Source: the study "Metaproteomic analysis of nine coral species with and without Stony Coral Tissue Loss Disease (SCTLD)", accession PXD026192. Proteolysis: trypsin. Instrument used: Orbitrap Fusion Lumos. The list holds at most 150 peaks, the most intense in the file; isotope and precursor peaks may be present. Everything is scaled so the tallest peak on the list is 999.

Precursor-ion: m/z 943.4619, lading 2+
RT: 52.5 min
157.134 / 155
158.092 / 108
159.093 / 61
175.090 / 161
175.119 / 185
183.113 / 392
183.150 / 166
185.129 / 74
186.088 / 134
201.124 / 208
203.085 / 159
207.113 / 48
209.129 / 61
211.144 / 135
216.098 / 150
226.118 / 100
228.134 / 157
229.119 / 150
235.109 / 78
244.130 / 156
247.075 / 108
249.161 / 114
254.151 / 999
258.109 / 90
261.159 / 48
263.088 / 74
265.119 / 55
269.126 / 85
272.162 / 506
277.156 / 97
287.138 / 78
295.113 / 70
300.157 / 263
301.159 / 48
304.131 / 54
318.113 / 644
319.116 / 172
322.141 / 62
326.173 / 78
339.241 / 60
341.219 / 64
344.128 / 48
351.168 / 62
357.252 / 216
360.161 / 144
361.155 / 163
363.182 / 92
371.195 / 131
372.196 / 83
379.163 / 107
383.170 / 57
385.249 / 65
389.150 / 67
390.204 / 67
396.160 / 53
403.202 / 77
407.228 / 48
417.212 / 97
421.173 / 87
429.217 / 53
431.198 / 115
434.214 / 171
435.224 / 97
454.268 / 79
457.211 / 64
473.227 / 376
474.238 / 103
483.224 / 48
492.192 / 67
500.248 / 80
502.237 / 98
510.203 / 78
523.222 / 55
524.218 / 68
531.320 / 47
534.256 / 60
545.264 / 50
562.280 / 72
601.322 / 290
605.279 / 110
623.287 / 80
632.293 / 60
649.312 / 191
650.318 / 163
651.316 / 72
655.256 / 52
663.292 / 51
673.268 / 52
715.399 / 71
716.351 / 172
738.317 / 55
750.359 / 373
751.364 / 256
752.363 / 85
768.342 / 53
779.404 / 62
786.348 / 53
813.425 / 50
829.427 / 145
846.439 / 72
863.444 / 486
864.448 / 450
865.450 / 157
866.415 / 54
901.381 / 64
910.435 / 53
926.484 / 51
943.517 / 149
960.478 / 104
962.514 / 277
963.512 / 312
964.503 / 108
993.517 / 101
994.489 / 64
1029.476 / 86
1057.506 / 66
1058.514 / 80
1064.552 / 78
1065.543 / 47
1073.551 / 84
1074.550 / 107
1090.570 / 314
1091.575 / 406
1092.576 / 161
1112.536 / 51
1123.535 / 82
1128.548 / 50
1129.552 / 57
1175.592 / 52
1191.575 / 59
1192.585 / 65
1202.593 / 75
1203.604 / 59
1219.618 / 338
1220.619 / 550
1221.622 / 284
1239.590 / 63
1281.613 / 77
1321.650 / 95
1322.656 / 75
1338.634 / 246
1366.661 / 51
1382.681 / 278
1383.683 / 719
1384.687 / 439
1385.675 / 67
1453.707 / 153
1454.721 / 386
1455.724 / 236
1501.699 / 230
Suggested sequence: LSAIYGGTYMLDKPIDE
Confidence in the match: good, 90%
Modifications: none
Calculated monoisotopic mass: 1884.9179 Da
Mass error: -4.6 ppm
Precursor neutral mass: 1884.909 Da
Ion assignments:
263.09: y2
473.23: y4
601.32: y5
716.35: y6
829.43: y7
960.48: y8
1123.54: y9
562.28: y9 2+
1281.61: y11
1338.63: y12
1501.70: y13
201.12: b2
272.16: b3
385.25: b4
1057.51: b10
183.11: b2-H2O
254.15: b3-H2O
357.25: a4
216.10: internal GGT
304.13: internal GTY-H2O
322.14: internal GTY
326.17: internal PID
339.24: internal KPI
360.16: internal MLD
379.16: internal YGGT
396.16: internal TYM
435.22: internal SAIY
454.27: internal LDKP
523.22: internal YMLD
1058.51: b10 isotope